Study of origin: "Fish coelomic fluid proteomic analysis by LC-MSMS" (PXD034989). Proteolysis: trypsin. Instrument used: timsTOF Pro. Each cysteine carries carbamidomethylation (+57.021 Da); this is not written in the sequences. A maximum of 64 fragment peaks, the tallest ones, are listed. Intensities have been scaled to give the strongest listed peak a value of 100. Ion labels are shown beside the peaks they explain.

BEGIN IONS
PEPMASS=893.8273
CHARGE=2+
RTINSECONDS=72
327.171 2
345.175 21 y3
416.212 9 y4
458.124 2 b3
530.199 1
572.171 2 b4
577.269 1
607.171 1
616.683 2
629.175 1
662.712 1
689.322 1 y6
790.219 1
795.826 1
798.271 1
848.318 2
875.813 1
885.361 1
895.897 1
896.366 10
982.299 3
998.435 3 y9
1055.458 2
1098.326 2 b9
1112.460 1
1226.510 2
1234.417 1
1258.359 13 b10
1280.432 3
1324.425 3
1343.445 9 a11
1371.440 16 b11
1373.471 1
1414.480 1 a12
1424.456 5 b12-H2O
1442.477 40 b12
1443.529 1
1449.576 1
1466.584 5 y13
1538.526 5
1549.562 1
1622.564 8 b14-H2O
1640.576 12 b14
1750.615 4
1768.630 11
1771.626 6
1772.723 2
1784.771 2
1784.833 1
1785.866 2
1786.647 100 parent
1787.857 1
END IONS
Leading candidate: CCHNGCGHDCIAPTQ 50%; else CCHNGCGHDCLAPTQ 50%
Mass alone cannot separate the I and L versions.